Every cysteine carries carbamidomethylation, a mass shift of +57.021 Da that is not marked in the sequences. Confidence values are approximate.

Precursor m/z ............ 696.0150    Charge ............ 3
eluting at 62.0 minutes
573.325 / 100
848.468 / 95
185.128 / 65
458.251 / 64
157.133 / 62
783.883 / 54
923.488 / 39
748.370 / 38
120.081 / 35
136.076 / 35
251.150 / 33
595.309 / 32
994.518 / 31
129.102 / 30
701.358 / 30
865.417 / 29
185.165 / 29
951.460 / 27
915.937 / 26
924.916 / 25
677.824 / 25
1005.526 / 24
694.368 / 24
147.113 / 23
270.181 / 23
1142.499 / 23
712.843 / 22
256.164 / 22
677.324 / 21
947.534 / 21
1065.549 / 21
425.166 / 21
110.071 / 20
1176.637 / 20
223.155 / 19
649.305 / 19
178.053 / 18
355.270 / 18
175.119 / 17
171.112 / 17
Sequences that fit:
* ALATYAAACQAAGATVHPWR - 0.99
Molecular formula: C92H140N28O26S
Calculated mass: 2085.0214 Da
Mass error: +0.8 ppm
Matched intensity: 59%
Backbone bonds with an ion: 14 of 19
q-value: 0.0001
Protein match: IgGFc-binding protein (FCGBP, Q9Y6R7)
Organism: Homo sapiens
Cleavage: one end was not made by the enzyme
Identified fragments:
110.071: imm H
136.076: imm Y
157.133: a2
175.119: y1
185.128: b2
256.164: b3
458.251: y3
595.309: y4
677.324: y12++
677.824: y12++ M+1
694.368: y5
712.843: y13++
748.370: y14++
783.883: y15++
848.468: y7-H2O
865.417: y16++
915.937: y17++
923.488: y8
951.460: y18++
994.518: y9
1065.549: y10

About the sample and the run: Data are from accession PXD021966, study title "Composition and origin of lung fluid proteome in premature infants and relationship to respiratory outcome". The sample analysed here came from Homo sapiens. Recorded for this sample: material: tracheal aspirate; clinical group: intubated premature infant with lung injury. The peptides result from digestion with trypsin. MS/MS on Q Exactive, fragmentation by HCD.